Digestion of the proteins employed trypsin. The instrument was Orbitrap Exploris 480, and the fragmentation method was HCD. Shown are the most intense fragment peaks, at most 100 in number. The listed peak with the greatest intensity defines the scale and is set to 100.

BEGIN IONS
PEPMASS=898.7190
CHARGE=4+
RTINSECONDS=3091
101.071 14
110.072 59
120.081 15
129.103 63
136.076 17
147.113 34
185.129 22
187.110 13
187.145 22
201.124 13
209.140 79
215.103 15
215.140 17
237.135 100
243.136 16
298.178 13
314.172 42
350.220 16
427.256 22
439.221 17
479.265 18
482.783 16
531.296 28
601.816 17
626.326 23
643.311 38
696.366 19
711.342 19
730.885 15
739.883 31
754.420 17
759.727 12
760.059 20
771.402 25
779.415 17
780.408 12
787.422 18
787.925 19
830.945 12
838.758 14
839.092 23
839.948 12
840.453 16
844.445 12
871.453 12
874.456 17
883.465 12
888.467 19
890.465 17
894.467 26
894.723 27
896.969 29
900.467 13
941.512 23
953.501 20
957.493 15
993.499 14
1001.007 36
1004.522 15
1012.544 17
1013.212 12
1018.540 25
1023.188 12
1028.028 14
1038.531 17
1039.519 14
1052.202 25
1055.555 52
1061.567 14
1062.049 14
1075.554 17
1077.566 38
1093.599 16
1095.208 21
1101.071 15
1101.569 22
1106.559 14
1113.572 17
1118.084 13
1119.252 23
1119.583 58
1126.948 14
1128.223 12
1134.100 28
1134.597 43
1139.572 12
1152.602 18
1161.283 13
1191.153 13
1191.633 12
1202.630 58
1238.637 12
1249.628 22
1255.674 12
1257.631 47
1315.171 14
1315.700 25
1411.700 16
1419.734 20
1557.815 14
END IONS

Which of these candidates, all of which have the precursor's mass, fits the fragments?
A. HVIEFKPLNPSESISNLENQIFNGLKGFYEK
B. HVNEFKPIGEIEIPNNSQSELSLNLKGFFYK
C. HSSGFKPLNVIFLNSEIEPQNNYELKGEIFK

(A)
The b and y ion matches total 33 for A, 3 for B and 4 for C.

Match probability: 99%
Peak identities: 147.113 [y1], 439.221 [y3], 643.311 [y5], 771.402 [y6], 941.512 [y8], 1055.555 [y9], 1202.630 [y10], 601.816 [y10^2+], 1315.700 [y11], 1557.815 [y13], 779.415 [y13^2+], 900.467 [y15^2+], 957.493 [y16^2+], 1001.007 [y17^2+], 1101.071 [y19^2+], 1257.631 [y22^2+], 838.758 [y22^3+], 1419.734 [y25^2+], 1038.531 [y27^3+], 1119.252 [y29^3+], 237.135 [b2], 350.220 [b3], 479.265 [b4], 626.326 [b5], 754.420 [b6], 482.783 [b8^2+], 696.366 [b12^2+], 739.883 [b13^2+], 531.296 [b14^3+], 839.948 [b15^2+], 896.969 [b16^2+], 953.501 [b17^2+], 759.727 [b20^3+], 129.103 [y1-18], 1061.567 [b9-17], 730.885 [b13-18^2+], 787.422 [b14-18^2+], 787.925 [b14-17^2+], 830.945 [b15-18^2+], 888.467 [b16-17^2+], 209.140 [a2], 894.467 [prec-17^4+], 201.124 [internal SI], 215.140 [internal IE-28], 243.136 [internal IE], 101.071 [imm. Q], 110.072 [imm. H], 120.081 [imm. F], 136.076 [imm. Y], 760.059 [b20^3+ iso1], 839.092 [y22^3+ iso1], 840.453 [b15^2+ iso1], 894.723 [prec-17^4+ iso1], 1101.569 [y19^2+ iso1], 1119.583 [y29^3+ iso1]